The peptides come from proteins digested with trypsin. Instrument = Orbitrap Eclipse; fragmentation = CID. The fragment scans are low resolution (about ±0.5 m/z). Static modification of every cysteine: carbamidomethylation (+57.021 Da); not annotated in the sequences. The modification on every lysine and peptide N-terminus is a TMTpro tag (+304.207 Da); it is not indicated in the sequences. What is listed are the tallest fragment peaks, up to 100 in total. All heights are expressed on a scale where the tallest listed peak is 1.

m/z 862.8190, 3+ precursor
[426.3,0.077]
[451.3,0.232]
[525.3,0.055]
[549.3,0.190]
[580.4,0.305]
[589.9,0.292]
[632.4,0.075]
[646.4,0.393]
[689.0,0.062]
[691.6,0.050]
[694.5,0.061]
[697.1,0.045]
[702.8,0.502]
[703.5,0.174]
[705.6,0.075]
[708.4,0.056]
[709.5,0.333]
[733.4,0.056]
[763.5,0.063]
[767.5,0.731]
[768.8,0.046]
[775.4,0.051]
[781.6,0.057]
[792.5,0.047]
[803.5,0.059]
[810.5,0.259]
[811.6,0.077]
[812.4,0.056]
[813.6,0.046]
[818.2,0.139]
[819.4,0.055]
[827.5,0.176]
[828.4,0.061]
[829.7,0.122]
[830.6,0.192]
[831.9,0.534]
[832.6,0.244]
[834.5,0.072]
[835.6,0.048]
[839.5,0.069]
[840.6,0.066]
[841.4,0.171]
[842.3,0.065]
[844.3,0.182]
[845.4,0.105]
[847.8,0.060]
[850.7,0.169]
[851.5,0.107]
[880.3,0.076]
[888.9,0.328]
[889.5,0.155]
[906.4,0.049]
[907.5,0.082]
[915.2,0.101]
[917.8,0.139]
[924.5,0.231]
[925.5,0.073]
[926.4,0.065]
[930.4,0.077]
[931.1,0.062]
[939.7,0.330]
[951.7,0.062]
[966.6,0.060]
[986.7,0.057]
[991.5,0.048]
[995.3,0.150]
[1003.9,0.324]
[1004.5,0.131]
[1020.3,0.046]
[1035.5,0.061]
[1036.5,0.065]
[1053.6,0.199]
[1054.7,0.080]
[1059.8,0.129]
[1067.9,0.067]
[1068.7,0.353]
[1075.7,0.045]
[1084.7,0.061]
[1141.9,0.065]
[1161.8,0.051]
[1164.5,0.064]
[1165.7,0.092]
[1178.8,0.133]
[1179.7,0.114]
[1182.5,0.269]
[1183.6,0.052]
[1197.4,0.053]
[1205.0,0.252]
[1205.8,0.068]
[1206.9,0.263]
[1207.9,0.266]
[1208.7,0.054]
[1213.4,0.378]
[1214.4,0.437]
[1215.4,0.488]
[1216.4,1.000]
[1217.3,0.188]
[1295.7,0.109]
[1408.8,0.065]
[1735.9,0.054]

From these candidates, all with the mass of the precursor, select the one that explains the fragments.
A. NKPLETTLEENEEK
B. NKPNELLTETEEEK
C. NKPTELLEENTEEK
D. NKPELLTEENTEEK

NKPTELLEENTEEK, candidate C.

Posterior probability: 99%
Peak annotations: 451.3 = y(1) | 580.4 = y(2) | 709.5 = y(3) | 810.5 = y(4) | 924.5 = y(5) | 1053.6 = y(6) | 1182.5 = y(7) | 1295.7 = y(8) | 1408.8 = y(9) | 1735.9 = y(12) | 1084.7 = y(13)++ | 426.3 = b(2)++ | 1178.8 = b(5) | 589.9 = b(5)++ | 646.4 = b(6)++ | 702.8 = b(7)++ | 767.5 = b(8)++ | 831.9 = b(9)++ | 888.9 = b(10)++ | 939.7 = b(11)++ | 1003.9 = b(12)++ | 1068.7 = b(13)++ | 792.5 = y(4)-H2O | 906.4 = y(5)-H2O | 907.5 = y(5)-NH3 | 1035.5 = y(6)-H2O | 1036.5 = y(6)-NH3 | 1161.8 = b(5)-NH3 | 995.3 = b(12)-H2O++ | 1059.8 = b(13)-H2O++ | 811.6 = y(4) isotope | 925.5 = y(5) isotope | 1054.7 = y(6) isotope | 1179.7 = b(5) isotope | 1183.6 = y(7) isotope